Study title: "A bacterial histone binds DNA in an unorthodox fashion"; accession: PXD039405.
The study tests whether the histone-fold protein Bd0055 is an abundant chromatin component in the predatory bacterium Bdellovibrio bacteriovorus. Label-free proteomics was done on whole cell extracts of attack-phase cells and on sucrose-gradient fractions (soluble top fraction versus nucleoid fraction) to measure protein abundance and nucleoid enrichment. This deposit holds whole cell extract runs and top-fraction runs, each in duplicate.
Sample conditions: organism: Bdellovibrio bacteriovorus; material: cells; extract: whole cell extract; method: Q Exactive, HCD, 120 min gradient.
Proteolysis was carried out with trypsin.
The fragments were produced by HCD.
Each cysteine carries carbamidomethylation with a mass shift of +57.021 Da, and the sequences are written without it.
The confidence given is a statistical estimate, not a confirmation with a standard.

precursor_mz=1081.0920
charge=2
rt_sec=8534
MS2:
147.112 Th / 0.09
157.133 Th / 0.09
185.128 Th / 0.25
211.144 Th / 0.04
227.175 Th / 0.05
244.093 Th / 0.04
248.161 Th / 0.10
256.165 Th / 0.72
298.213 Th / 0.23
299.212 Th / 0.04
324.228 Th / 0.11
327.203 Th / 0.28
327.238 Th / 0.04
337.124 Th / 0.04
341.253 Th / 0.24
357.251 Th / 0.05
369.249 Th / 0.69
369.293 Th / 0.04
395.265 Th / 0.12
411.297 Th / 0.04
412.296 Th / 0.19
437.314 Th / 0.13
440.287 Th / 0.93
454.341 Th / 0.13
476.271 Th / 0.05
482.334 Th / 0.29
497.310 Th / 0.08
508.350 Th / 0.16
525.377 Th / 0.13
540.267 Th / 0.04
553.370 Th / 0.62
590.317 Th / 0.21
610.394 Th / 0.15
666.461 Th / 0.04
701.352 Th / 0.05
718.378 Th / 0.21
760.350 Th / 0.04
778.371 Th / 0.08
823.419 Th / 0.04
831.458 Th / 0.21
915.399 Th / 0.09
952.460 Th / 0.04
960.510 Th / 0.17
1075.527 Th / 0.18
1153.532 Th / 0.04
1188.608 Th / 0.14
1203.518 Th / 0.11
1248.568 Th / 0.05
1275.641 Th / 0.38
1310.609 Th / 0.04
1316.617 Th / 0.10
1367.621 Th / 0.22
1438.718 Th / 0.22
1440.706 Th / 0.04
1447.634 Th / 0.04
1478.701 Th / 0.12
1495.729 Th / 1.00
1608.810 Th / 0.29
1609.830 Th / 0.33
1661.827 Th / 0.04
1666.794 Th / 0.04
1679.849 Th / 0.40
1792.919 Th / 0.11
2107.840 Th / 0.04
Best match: IAALLAIGYSLDELQNDITK
Assignment confidence: secure
Mods: none; Chemical formula: C97H161N23O32; Calculated mass: 2160.1678 Da; Mass error: +0.8 ppm; Bond coverage: 16 of 19; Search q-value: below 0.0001; From protein: Carbamoyl phosphate synthase large subunit (carB, A0A1Z3NB39); Location: 322-341; Protein's organism: Bdellovibrio bacteriovorus; Order not shown by the fragments: I1-A2, D12-E13, D17-I18
Explained peaks:
y1 147.112
a2 157.133
b2 185.128
internal-LL 227.175
y2 248.161
b3 256.165
internal-ALL 298.213
a4 341.253
b4 369.249
internal-LLAI 411.297
a5 454.341
y4 476.271
b5 482.334
a6 525.377
b6 553.370
y5 590.317
b7 666.461
y6-NH3 701.352
y6 718.378
y7 831.458
y9 1075.527
y10 1188.608
y11 1275.641
y12 1438.718
y13-NH3 1478.701
y13 1495.729
y14 1608.810
y15-H2O 1661.827
y15 1679.849
y16 1792.919